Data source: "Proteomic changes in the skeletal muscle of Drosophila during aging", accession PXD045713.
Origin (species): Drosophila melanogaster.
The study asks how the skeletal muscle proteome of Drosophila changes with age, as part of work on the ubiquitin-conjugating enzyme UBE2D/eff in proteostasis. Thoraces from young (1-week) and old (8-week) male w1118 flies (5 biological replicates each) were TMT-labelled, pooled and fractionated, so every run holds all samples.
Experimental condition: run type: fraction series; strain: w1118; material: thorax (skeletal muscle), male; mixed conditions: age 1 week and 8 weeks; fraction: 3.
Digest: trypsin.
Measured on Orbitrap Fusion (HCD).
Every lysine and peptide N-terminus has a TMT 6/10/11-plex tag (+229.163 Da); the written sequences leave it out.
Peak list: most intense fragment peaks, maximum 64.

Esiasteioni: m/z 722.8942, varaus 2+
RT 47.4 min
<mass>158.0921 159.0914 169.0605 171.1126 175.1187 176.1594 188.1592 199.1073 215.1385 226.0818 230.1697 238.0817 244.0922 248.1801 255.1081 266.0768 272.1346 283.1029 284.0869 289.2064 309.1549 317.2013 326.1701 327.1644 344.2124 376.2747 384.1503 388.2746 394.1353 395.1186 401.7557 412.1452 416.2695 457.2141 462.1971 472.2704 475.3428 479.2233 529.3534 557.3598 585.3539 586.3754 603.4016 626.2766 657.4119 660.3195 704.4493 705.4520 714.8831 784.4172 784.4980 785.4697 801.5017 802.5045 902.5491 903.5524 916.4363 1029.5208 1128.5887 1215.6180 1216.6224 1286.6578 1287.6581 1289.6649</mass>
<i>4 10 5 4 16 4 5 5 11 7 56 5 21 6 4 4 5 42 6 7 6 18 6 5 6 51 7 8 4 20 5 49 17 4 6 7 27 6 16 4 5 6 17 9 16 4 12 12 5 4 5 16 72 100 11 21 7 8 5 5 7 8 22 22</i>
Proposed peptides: {"SVIQQWNANR": "near certain, 99%"}
Elemental formula: C60[13C]4H102N19[15N]O18 | Share of listed intensity explained: 24% | Backbone bonds with an ion: 6 of 9 | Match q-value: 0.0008 | Neutral mass: 1443.774 Da | Order not shown by the fragments: W6-N9
What each peak is: 158.0921 [y1-NH3+], 159.0914 [W immonium], 175.1187 [y1+], 230.1697 [whole tag], 272.1346 [y2-NH3+], 289.2064 [a1+], 317.2013 [b1+], 388.2746 [a2+], 416.2695 [b2+], 457.2141 [y4-NH3+], 529.3534 [b3+], 657.4119 [b4+], 660.3195 [y5+], 785.4697 [b5+], 916.4363 [y7+], 1029.5208 [y8+], 1128.5887 [y9+]